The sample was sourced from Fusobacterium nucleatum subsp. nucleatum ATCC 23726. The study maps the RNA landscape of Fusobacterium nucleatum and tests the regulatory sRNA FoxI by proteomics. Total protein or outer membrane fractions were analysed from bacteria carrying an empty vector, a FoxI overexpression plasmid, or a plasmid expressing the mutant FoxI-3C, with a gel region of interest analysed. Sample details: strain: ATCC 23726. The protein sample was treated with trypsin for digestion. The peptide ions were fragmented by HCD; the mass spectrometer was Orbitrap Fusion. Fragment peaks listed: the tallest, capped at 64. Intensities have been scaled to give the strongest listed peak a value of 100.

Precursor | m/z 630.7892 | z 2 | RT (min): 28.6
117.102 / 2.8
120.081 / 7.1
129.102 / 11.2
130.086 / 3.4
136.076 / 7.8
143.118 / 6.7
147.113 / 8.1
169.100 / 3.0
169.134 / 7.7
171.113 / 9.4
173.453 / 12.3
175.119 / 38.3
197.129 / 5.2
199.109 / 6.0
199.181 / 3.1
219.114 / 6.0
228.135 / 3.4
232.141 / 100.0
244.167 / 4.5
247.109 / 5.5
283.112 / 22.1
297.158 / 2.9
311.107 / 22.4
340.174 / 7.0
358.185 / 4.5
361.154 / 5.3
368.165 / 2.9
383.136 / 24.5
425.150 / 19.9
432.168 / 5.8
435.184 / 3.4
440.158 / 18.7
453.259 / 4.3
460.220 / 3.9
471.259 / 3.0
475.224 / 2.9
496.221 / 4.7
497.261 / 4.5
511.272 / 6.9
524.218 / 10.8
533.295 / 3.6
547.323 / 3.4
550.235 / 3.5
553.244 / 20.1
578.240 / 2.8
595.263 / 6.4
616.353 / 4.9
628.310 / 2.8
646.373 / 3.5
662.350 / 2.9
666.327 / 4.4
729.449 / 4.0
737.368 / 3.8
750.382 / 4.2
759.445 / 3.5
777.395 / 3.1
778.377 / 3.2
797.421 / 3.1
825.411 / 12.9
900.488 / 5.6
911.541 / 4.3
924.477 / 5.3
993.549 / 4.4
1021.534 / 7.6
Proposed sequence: M(ox)YNVAIIGC(triox)GR
Reliability: 90%
PTMs: oxidation on M1 and trioxidation on C9
Theoretical neutral mass: 1259.5638 Da
Bond coverage: 9 of 10
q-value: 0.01
Protein: Oxidoreductase, NAD-binding domain protein (wlbA, D5RFG6)
Protein positions: 1-11
Taxon: Fusobacterium nucleatum
Peak annotations:
m/z 136.076: imm. Y
m/z 143.118: int. VA-CO
m/z 171.113: int. VA
m/z 175.119: y1
m/z 232.141: y2
m/z 247.109: b2-CH4SO
m/z 283.112: a2
m/z 311.107: b2
m/z 361.154: b3-CH4SO
m/z 383.136: y3
m/z 425.150: b3
m/z 440.158: y4
m/z 460.220: b4-CH4SO
m/z 496.221: a4
m/z 524.218: b4
m/z 553.244: y5
m/z 595.263: b5
m/z 666.327: y6
m/z 737.368: y7